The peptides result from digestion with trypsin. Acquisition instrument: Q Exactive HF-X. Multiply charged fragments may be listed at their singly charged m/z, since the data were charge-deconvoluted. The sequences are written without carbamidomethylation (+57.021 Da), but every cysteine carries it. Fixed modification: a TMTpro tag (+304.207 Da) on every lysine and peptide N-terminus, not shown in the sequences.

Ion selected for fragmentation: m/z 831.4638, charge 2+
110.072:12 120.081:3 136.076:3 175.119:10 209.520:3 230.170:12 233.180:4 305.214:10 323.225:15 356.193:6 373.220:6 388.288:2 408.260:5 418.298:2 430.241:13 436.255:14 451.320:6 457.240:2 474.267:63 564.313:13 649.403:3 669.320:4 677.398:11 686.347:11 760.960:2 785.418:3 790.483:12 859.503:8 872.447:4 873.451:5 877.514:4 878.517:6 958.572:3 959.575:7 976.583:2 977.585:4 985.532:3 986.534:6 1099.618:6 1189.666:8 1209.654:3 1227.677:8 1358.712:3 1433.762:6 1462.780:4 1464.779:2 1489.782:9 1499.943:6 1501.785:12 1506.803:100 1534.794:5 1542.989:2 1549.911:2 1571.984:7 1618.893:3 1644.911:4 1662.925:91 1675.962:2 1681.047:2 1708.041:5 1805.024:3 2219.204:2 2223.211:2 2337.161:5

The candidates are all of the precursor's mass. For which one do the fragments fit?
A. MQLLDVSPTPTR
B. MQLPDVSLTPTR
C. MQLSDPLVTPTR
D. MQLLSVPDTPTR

Answer: D
Matched b and y ions by option: 9 for A, 7 for B, 7 for C and 13 for D.

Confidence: 0.99
Peak identities: 474.267 is y4, 436.255 is b1, 564.313 is b2, 790.483 is b4, 677.398 is b3, 686.347 is y6, 175.119 is y1, 305.214 is whole tag, 859.503 is b5-H2O, 356.193 is y3-NH3, 373.220 is y3, 408.260 is a1, 877.514 is b5, 669.320 is y6-NH3, 872.447 is y8, 785.418 is y7, 958.572 is b6-H2O, 649.403 is a3, 985.532 is y9, 1209.654 is y11-NH3, 976.583 is b6, 457.240 is y4-NH3